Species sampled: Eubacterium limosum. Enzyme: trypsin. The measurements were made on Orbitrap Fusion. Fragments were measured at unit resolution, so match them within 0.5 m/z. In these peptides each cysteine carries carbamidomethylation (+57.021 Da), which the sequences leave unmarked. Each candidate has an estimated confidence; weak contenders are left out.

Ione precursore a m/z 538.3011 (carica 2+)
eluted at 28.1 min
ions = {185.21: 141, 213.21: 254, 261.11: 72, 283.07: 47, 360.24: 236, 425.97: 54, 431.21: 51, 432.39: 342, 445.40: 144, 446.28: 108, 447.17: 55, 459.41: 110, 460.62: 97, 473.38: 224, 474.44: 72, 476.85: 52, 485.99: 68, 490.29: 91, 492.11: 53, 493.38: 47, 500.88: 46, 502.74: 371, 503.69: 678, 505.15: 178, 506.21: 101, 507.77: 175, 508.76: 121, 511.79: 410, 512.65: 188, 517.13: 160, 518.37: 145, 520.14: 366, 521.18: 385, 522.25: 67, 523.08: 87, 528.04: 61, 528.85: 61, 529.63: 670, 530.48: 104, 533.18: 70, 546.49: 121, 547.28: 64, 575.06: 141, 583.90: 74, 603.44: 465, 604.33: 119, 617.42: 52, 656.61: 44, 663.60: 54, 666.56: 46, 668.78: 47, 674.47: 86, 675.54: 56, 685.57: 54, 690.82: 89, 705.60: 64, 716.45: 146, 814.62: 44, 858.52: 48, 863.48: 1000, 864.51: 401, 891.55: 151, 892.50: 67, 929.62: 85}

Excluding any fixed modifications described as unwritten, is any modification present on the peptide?
No, none.

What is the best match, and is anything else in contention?
IVFIGPCAAK
Assignment confidence: 99%

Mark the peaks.
185.21 is a2, 213.21 is b2, 360.24 is b3, 431.21 is y4-H2O, 432.39 is y8²⁺, 445.40 is a4, 473.38 is b4, 474.44 is b4 M+1, 529.63 is precursor-H2O²⁺, 603.44 is y6, 604.33 is y6 M+1, 716.45 is y7, 858.52 is b8, 863.48 is y8, 864.51 is y8 M+1, 929.62 is b9

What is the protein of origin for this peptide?
4Fe-4S dicluster domain-containing protein (B2M23_19320, A0AAC9W4A8), residues 340 to 349; the same sequence is also encoded elsewhere (other genes: 1).

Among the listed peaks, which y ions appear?
y6, y7 and y8.

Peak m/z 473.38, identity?
Assignment for m/z 473.38: b4, i.e. the first 4 residues (IVFI), charge 1+.

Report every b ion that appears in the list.
b2, b3, b4, b8 and b9.